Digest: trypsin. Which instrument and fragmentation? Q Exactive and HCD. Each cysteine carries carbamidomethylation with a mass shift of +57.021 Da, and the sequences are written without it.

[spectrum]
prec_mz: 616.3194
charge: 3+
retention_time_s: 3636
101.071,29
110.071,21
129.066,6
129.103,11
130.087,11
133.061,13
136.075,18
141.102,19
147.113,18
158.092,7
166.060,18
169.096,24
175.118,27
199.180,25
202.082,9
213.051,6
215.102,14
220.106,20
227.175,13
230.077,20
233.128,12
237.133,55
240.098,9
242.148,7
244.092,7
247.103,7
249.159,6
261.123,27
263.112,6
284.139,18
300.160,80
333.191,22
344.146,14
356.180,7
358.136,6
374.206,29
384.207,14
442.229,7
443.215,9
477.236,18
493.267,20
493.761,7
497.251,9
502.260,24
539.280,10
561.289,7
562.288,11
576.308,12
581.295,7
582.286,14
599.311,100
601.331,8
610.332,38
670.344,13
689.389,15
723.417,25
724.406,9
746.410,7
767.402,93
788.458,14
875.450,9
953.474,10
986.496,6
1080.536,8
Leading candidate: VHPYLINDQPAPPTER
Confidence: very strong, 99%
Mods: none | Mass error: -0.5 ppm | Matched intensity: 66% | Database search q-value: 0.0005 | Residues the ladder does not order: V1-H2, P3-Y4, N7-Q9, P13-E15
Peak assignments:
101.071,imm. Q
110.071,imm. H
136.075,imm. Y
141.102,int. PA-CO
158.092,y1-NH3+
169.096,int. PA
175.118,y1+
199.180,int. LI-CO
202.082,int. ND-CO
227.175,int. LI
230.077,int. ND
233.128,int. PY-CO
237.133,b2+
244.092,int. DQ
261.123,int. PY
300.160,y5++
358.136,int. NDQ
374.206,int. PYL
384.207,y7++
497.251,b4+
502.260,y4+
582.286,y5-NH3+
599.311,y5+
601.331,int. PYLIN
610.332,b5+
670.344,y6+
723.417,b6+
767.402,y7+
1080.536,b9+